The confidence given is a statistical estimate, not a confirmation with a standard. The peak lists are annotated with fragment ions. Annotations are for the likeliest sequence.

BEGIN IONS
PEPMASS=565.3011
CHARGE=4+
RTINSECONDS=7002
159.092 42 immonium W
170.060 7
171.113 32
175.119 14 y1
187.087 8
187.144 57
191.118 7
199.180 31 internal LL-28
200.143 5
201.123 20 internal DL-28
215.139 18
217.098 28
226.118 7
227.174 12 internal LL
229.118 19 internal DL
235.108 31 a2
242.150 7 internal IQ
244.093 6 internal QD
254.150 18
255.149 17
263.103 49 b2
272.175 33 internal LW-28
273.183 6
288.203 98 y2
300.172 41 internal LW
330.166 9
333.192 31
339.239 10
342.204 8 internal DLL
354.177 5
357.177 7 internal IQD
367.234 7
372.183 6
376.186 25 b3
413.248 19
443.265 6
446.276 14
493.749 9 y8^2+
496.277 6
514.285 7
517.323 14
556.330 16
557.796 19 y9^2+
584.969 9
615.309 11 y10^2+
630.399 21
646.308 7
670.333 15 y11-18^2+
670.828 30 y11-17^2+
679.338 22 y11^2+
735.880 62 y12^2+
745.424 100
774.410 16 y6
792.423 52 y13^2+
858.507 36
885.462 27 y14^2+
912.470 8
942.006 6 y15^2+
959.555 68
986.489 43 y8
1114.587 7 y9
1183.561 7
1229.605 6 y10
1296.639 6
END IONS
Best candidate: FDLLWLIQDKPDKENDLR
Confidence: confident
Modified residues: none; Chemical formula: C103H160N26O31; Error: +0.4 ppm; Protein match: DNA replication licensing factor MCM7 (MCM7, A7SEF9); Protein positions: 515-532; Taxon: Nematostella vectensis; Precursor neutral mass: 2257.175 Da; Order not fixed by the main ion series: F1-D2, P11-D12, K13-D16
Likely interfering peptide: GITIDIALWK (2+, m/z 565.34): 171.113 [b2]; 333.192 [y2]; 446.276 [y3]; 630.399 [y5]; 745.424 [y6]; 858.507 [y7]; 959.555 [y8]

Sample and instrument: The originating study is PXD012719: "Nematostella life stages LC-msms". Sample species: Nematostella vectensis. Peptides were generated by digestion with trypsin. Measured on Q Exactive (HCD).